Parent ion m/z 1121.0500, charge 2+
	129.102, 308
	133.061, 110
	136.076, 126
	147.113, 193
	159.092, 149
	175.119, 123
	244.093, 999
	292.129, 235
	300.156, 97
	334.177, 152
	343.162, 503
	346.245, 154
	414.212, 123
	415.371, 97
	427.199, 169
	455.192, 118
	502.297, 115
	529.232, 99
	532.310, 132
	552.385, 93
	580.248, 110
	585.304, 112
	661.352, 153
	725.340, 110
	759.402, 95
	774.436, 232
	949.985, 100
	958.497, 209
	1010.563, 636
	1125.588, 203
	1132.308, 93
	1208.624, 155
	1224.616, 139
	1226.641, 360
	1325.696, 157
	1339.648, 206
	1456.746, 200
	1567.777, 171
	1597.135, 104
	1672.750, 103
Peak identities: 129.102 = y1-H2O; 147.113 = y1; 159.092 = imm(W); 244.093 = b2; 343.162 = b3; 346.245 = y3; 414.212 = int. QVW; 532.310 = y5; 661.352 = y6; 774.436 = y7; 1010.563 = y9; 1125.588 = y10; 1208.624 = y11-H2O; 1226.641 = y11; 1325.696 = y12; 1456.746 = y13; 1567.777 = y14-NH3
Call: DQVWQQMVTN[+0.9840]HVLEADAKK [99%]
PTMs: deamidation on N10
Mass error: -1.8 ppm
Intensity explained: 62%
Bond coverage: 12 of 18
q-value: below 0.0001
Residues whose order the peaks leave open: D1-Q2, W4-Q6, H11-V12, A15-D16, A17-K18

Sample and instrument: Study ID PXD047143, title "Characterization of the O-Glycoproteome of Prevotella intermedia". The sample under study is from Prevotella intermedia ATCC 25611 = DSM 20706. The sample: strain: ATCC 25611. Proteins were subjected to digestion with trypsin. Mass spectrometer used: Orbitrap Fusion Lumos.